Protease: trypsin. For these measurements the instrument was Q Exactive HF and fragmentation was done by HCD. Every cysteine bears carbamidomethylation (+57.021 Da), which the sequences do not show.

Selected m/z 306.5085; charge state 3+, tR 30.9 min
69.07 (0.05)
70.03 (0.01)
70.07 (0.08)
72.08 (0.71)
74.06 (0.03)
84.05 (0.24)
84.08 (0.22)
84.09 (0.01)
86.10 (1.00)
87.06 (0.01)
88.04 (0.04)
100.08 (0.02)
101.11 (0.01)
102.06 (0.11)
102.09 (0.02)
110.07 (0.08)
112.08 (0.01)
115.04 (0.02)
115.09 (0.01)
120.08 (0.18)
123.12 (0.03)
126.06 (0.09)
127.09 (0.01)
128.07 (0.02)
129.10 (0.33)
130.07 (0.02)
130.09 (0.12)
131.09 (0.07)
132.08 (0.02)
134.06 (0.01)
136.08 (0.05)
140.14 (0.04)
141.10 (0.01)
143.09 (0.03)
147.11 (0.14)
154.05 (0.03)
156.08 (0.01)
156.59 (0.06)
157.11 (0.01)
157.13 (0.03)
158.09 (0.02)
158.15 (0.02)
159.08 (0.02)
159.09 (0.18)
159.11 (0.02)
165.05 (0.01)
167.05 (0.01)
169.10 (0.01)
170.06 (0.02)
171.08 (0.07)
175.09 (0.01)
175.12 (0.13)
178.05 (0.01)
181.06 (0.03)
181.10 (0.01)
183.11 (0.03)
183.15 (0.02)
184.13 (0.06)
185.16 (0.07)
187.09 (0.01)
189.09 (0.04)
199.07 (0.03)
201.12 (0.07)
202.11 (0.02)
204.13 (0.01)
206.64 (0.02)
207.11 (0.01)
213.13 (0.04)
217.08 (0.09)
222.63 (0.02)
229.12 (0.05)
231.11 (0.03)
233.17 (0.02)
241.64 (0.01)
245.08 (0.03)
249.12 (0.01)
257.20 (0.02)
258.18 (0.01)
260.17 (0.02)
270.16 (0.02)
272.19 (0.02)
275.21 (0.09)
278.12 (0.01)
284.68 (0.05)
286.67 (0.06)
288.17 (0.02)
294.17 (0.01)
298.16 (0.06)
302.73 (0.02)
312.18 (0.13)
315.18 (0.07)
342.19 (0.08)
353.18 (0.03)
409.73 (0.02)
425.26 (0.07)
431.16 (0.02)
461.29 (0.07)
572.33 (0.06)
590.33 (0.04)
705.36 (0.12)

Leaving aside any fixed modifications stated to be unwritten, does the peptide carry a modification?
None.

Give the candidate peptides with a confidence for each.
VIDEWKK
Probability: 99%

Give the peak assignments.
86.10 → imm L/I
72.08 → imm V
129.10 → y1-H2O
84.05 → imm E-H2O
84.08 → imm K-NH3
159.09 → imm W
147.11 → y1
130.09 → y1-NH3
705.36 → y5
102.06 → imm E
217.08 → internal-DE-CO
275.21 → y2
185.16 → a2
315.18 → internal-WK
461.29 → y3
201.12 → internal-ID-CO
286.67 → y4-H2O^2
229.12 → internal-ID
88.04 → imm D
590.33 → y4
245.08 → internal-DE
353.18 → y5^2
74.06 → y1^2
257.20 → y2-H2O
431.16 → internal-DEW
222.63 → y3-NH3^2
409.73 → y6^2
101.11 → imm K
258.18 → y2-NH3

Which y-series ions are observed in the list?
y1, y2, y3, y4, y5 and y6.

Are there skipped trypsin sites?
Yes: after K6 (1 in all).

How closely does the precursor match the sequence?
Error in ppm: +2.0 (calculated m/z 306.5079).

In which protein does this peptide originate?
Myosin-2 (myo-2, P12845, Caenorhabditis elegans), residues 1468 to 1474.